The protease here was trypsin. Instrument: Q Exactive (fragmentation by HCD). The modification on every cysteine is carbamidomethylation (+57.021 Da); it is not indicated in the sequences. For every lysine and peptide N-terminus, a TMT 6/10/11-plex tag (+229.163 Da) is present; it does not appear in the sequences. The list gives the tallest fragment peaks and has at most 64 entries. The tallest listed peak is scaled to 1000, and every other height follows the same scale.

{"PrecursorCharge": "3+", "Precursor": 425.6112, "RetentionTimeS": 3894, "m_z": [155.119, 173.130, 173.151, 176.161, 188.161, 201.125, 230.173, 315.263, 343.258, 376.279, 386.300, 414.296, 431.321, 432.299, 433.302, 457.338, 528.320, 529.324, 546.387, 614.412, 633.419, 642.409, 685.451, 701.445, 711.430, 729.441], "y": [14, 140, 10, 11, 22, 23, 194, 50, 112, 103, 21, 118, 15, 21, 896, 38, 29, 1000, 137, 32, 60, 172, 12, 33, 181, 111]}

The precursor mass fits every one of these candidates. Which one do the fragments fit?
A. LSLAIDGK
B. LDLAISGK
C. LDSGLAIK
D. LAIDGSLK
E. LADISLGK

LADISLGK, labeled E. For the b and y ions, the match counts are 4 for A, 5 for B, 2 for C, 5 for D and 9 for E.

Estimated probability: 99%
Labelled peaks: IS-CO internal 173.130, IS internal 201.125, cleaved tag 230.173, a1+ 315.263, b1+ 343.258, y1+ 376.279, a2+ 386.300, b2+ 414.296, y2+ 433.302, b3+ 529.324, y3+ 546.387, a4+ 614.412, y4+ 633.419, b4+ 642.409, a5+ 701.445, b5-H2O+ 711.430, b5+ 729.441